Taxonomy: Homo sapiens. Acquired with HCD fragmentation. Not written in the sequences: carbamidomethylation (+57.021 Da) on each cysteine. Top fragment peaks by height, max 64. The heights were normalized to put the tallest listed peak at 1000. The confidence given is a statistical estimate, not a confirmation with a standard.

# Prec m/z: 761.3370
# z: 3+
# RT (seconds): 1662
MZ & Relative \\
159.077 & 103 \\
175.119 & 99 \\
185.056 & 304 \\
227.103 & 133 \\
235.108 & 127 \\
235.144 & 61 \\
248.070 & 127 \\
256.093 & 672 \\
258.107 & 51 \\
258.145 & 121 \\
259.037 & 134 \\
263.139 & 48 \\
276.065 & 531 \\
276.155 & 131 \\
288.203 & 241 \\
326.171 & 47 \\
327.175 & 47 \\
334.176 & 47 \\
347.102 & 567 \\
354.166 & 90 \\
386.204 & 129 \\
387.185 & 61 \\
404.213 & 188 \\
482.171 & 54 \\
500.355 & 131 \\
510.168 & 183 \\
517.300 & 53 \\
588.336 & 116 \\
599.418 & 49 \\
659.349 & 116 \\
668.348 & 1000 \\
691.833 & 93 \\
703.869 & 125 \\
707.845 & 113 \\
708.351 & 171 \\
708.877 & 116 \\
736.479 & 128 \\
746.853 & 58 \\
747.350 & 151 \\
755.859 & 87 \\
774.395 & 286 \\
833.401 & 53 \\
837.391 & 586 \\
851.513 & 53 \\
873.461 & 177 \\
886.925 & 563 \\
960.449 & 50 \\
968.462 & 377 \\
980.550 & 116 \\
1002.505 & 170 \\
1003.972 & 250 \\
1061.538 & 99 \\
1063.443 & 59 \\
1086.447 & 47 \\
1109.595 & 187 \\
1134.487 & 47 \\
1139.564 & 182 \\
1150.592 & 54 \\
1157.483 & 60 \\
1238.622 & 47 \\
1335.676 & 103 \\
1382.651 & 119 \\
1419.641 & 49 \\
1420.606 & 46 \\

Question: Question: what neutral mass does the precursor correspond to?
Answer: Subtract 1.00728 from the m/z and multiply the result by 3: 2280.989 Da.

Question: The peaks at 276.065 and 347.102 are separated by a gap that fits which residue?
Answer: A residue mass of 71.037, that of alanine (A), matches the observed gap of 71.037.

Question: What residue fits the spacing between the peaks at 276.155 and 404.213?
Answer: Difference 128.058, in line with glutamine (Q) (residue mass 128.059).

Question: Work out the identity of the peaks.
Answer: {"y2": 276.155, "y3": 404.213, "y4": 517.300, "y5": 588.336, "y7": 774.395, "y8": 873.461, "y9": 1002.505, "y10": 1139.564, "y12": 1382.651, "y12^2": 691.833, "y13^2": 755.859, "y14^2": 837.391, "y15^2": 886.925, "y16^2": 968.462, "y17^2": 1003.972, "b2": 276.065, "b3": 347.102, "b4": 510.168, "y2-18": 258.145, "y3-18": 386.204, "y3-17": 387.185, "y13-18^2": 746.853, "y13-17^2": 747.350, "a2": 248.070, "a4": 482.171, "AY internal": 235.108, "YV-28 internal": 235.144, "QE internal": 258.107, "YV internal": 263.139, "AYV internal": 334.176}

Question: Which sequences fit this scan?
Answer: DCAYVYQNEHEVGEAIQEK
Certainty: near certain

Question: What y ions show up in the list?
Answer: y2, y3, y4, y5, y7, y8, y9, y10, y12, y13, y14, y15, y16 and y17.

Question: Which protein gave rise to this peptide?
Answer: Aldo-keto reductase family 1 member B10 (AKR1B10, O60218), residues 44 to 62.

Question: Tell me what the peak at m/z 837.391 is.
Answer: Peak m/z 837.391 -> y14^2: the last 14 residues (YQNEHEVGEAIQEK), charge 2+.

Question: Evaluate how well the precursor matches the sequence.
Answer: The computed m/z is 761.3392; the error is therefore -2.9 ppm.